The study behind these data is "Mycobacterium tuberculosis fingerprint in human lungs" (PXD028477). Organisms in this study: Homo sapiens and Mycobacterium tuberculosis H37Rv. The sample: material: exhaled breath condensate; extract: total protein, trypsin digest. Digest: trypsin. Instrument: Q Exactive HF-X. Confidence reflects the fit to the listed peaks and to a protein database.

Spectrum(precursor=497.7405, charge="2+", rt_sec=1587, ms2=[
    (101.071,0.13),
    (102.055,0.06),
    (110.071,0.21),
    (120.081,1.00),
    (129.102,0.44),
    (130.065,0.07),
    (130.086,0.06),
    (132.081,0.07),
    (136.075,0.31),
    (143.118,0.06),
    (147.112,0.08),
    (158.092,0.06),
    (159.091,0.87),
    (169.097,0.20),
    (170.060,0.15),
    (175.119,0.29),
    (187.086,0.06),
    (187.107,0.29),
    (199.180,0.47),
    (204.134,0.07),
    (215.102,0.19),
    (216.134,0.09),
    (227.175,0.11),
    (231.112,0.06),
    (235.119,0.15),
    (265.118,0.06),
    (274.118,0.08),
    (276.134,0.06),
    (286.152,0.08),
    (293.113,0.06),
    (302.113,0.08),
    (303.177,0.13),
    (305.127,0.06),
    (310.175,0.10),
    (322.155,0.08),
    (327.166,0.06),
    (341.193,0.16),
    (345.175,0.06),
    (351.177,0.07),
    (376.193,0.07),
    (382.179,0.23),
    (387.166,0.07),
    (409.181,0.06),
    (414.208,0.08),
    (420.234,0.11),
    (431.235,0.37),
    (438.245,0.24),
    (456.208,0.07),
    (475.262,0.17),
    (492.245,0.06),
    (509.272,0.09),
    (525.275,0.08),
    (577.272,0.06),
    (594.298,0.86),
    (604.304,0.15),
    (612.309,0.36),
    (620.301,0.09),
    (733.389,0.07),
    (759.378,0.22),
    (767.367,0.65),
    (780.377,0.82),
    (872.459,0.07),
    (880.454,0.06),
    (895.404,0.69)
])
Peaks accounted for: y1 +R (175.12); y2 +Q (303.18); y3 +Q (431.24); y4 +Y (594.30); y5 +W (780.38); y6 +D (895.40); b2 +VD (215.10); y1-NH3 (158.09); y2-NH3 (286.15); y3-NH3 (414.21); y4-NH3 (577.27); y5-NH3++ (382.18); a2 (187.11); int(DW-CO) (274.12); int(DW) (302.11); Imm-Q (101.07); Imm-Y (136.08); Imm-W (159.09)
Possible sequences: {"VDWYQQR": "99%"}
Calculated mass: 993.4668 Da
Precursor mass error: -0.4 ppm
Matched intensity: 45%
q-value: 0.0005
Protein match: Immunoglobulin lambda variable 9-49 (IGLV9-49, A0A0B4J1Y8)
Residues: 52-58
Taxon: Homo sapiens
Order taken from the database: none